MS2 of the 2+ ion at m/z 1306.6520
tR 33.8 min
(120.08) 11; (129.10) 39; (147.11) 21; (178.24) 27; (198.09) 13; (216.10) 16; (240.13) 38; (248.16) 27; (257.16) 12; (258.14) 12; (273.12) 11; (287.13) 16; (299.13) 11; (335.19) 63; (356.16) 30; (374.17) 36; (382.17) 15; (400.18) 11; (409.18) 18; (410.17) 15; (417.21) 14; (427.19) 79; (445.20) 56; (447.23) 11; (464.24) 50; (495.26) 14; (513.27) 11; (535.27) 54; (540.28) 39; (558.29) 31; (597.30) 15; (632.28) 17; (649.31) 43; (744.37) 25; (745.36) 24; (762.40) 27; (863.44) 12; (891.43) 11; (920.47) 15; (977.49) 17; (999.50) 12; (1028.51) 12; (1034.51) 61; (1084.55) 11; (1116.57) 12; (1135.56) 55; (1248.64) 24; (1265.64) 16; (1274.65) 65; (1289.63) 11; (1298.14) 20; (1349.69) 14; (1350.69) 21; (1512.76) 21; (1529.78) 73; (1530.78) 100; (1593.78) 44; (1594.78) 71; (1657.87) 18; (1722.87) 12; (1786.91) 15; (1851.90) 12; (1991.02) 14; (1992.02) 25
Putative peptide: GTNTAIGFQ(deam)KPM(ox)TITGGGTLNAESTK
Match confidence: good, 85%
Other contenders: GTNTAIGFQKPM(ox)TITGGGTLNAESTK via the M+1 peak (speculative, 5%)
Either deamidation, or the instrument picked a heavier isotope.
Mods: deamidation on Q9 and oxidation on M12
Error: +3.6 ppm
Share of listed intensity explained: 83%
Bond coverage: 21 of 25
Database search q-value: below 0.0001
Precursor neutral mass: 2611.289 Da
Order not fixed by the main ion series: G1-N3, F8-K10
What each peak is, assuming the first: 147.11 (y1), 248.16 (y2), 335.19 (y3), 464.24 (y4), 535.27 (y5), 649.31 (y6), 762.40 (y7), 863.44 (y8), 920.47 (y9), 977.49 (y10), 1034.51 (y11), 1135.56 (y12), 1248.64 (y13), 1349.69 (y14), 1593.78 (y16), 999.50 (y19(2+)), 1084.55 (y21(2+)), 273.12 (b3), 374.17 (b4), 445.20 (b5), 558.29 (b6), 1116.57 (b11), 129.10 (y1-18), 632.28 (y6-17), 1529.78 (y16-64), 1657.87 (y17-64), 1786.91 (y18-64), 1991.02 (y20-64), 356.16 (b4-18), 427.19 (b5-18), 540.28 (b6-18), 597.30 (b7-18), 744.37 (b8-18), 417.21 (a5), 1274.65 (prec-64(2+)), 1298.14 (prec-17(2+)), 198.09 (internal-TN-18), 216.10 (internal-TN), 258.14 (internal-Q(deam)K), 287.13 (internal-NTA), 447.23 (internal-IGFQ(deam)), 120.08 (immonium F), 1350.69 (y14+i), 1530.78 (y16-64+i), 1594.78 (y16+i), 1992.02 (y20-64+i)

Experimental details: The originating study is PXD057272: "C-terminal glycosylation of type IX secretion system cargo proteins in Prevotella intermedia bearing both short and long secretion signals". Sample source (organism): Prevotella intermedia ATCC 25611 = DSM 20706. Conditions of this sample: strain: ATCC 25611; medium: brain-heart infusion and tryptic soy broth with hemin, vitamin K and cysteine; time: 24 h growth. The protein sample was treated with trypsin for digestion. The instrument was Orbitrap Fusion Lumos.